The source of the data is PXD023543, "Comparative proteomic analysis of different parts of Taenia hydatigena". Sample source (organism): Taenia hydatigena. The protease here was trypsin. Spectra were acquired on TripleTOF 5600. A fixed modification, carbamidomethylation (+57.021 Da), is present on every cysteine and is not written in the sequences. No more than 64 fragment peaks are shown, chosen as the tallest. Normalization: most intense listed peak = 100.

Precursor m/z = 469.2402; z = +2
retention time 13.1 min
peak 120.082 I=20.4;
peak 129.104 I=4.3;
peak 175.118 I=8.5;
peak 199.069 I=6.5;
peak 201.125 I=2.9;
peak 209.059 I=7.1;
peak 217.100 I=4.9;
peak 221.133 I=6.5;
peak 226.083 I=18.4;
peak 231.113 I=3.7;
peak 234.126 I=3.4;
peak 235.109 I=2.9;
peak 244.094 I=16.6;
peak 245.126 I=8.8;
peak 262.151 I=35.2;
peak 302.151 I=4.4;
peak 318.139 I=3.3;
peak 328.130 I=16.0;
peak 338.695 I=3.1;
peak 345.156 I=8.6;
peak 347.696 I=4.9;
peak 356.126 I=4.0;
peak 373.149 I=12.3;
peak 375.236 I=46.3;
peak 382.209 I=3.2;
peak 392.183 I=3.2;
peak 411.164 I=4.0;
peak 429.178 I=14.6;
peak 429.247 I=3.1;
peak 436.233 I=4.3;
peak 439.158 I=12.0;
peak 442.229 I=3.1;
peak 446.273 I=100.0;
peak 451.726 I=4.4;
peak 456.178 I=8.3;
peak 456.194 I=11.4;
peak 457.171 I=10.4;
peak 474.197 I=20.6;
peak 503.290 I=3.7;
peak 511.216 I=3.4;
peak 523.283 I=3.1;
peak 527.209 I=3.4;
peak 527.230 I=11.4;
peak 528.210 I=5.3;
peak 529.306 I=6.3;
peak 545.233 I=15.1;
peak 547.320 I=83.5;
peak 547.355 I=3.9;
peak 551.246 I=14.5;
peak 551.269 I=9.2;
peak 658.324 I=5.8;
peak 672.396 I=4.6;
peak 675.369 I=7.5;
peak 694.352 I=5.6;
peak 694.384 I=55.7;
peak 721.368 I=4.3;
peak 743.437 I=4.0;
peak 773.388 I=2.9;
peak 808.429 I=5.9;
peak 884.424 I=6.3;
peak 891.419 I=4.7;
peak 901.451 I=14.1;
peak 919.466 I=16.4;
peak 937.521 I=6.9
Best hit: ENFTALSR
Confidence: confident, 99%
Modifications: none
Chemical formula: C40H64N12O14
Theoretical neutral mass: 936.4665 Da
Mass error: -0.7 ppm
Intensity explained: 62%
Marked peaks:
peak 120.082 I=20.4 imm. F;
peak 129.104 I=4.3 unassigned;
peak 175.118 I=8.5 y1;
peak 199.069 I=6.5 unassigned;
peak 201.125 I=2.9 LS internal;
peak 209.059 I=7.1 unassigned;
peak 217.100 I=4.9 unassigned;
peak 221.133 I=6.5 unassigned;
peak 226.083 I=18.4 b2-H2O;
peak 231.113 I=3.7 unassigned;
peak 234.126 I=3.4 unassigned;
peak 235.109 I=2.9 unassigned;
peak 244.094 I=16.6 b2;
peak 245.126 I=8.8 y2-NH3;
peak 262.151 I=35.2 y2;
peak 302.151 I=4.4 unassigned;
peak 318.139 I=3.3 unassigned;
peak 328.130 I=16.0 unassigned;
peak 338.695 I=3.1 y6-H2O(2+);
peak 345.156 I=8.6 unassigned;
peak 347.696 I=4.9 y6(2+);
peak 356.126 I=4.0 unassigned;
peak 373.149 I=12.3 b3-H2O;
peak 375.236 I=46.3 y3;
peak 382.209 I=3.2 unassigned;
peak 392.183 I=3.2 unassigned;
peak 411.164 I=4.0 unassigned;
peak 429.178 I=14.6 unassigned;
peak 429.247 I=3.1 y4-NH3;
peak 436.233 I=4.3 unassigned;
peak 439.158 I=12.0 unassigned;
peak 442.229 I=3.1 unassigned;
peak 446.273 I=100.0 y4;
peak 451.726 I=4.4 unassigned;
peak 456.178 I=8.3 unassigned;
peak 456.194 I=11.4 unassigned;
peak 457.171 I=10.4 unassigned;
peak 474.197 I=20.6 b4-H2O;
peak 503.290 I=3.7 unassigned;
peak 511.216 I=3.4 unassigned;
peak 523.283 I=3.1 unassigned;
peak 527.209 I=3.4 unassigned;
peak 527.230 I=11.4 unassigned;
peak 528.210 I=5.3 unassigned;
peak 529.306 I=6.3 y5-H2O;
peak 545.233 I=15.1 b5-H2O;
peak 547.320 I=83.5 y5;
peak 547.355 I=3.9 unassigned;
peak 551.246 I=14.5 unassigned;
peak 551.269 I=9.2 unassigned;
peak 658.324 I=5.8 b6-H2O;
peak 672.396 I=4.6 unassigned;
peak 675.369 I=7.5 unassigned;
peak 694.352 I=5.6 unassigned;
peak 694.384 I=55.7 y6;
peak 721.368 I=4.3 unassigned;
peak 743.437 I=4.0 unassigned;
peak 773.388 I=2.9 unassigned;
peak 808.429 I=5.9 y7;
peak 884.424 I=6.3 unassigned;
peak 891.419 I=4.7 unassigned;
peak 901.451 I=14.1 unassigned;
peak 919.466 I=16.4 unassigned;
peak 937.521 I=6.9 unassigned